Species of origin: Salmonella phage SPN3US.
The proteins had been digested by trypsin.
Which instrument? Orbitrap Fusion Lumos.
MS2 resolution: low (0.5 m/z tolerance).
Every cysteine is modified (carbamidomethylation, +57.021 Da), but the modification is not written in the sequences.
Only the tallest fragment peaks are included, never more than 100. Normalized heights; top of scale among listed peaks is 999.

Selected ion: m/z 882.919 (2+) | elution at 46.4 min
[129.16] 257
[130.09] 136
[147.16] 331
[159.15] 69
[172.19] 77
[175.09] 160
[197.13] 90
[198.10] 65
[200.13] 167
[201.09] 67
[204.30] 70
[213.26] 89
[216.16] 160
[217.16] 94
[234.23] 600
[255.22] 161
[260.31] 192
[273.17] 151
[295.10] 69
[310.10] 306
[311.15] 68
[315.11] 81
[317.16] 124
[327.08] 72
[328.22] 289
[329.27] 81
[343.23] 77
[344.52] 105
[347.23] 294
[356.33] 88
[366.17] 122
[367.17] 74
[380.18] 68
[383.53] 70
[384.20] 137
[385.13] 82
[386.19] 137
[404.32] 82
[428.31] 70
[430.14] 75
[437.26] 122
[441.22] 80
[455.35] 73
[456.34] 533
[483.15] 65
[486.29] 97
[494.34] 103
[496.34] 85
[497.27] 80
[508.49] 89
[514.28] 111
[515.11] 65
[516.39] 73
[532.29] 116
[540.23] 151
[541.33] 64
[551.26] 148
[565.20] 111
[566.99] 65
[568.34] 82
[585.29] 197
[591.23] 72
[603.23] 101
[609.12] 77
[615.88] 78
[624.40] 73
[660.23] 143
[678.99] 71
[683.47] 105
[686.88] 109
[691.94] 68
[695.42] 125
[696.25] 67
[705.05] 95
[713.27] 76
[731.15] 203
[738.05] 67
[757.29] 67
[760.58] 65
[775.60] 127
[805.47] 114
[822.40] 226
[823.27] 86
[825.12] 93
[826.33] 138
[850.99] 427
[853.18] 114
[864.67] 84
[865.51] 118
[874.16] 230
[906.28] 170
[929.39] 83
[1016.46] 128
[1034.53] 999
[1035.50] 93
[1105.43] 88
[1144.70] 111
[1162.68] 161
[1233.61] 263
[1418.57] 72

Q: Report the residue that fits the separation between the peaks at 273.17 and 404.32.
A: The step is 131.15; methionine (M) has residue mass 131.04 and matches it.

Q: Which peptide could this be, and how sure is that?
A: GGTGMQAQPDRDGFLSK, probability 99%

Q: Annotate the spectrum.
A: 147.16: y1 +K, 234.23: y2 +S, 347.23: y3 +L, 494.34: y4 +F, 551.26: y5 +G, 822.40: y7 +RD, 1034.53: y9 +PD, 1162.68: y10 +Q, 1233.61: y11 +A, 775.60: y14++ +GMQ, 216.16: b3 +GGT, 273.17: b4 +G, 404.32: b5 +M, 532.29: b6 +Q, 603.23: b7 +A, 731.15: b8 +Q, 1418.57: b14, 129.16: y1-H2O, 805.47: y7-NH3, 1016.46: y9-H2O, 255.22: b4-H2O, 386.19: b5-H2O, 514.28: b6-H2O, 585.29: b7-H2O, 713.27: b8-H2O, 874.16: prec-H2O++, 823.27: y7 isotope, 1035.50: y9 isotope

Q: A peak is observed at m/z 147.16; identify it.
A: The peak at m/z 147.16 is the ion y1, which here means the last residue (K), charge 1+.

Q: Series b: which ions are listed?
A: b3, b4, b5, b6, b7, b8 and b14.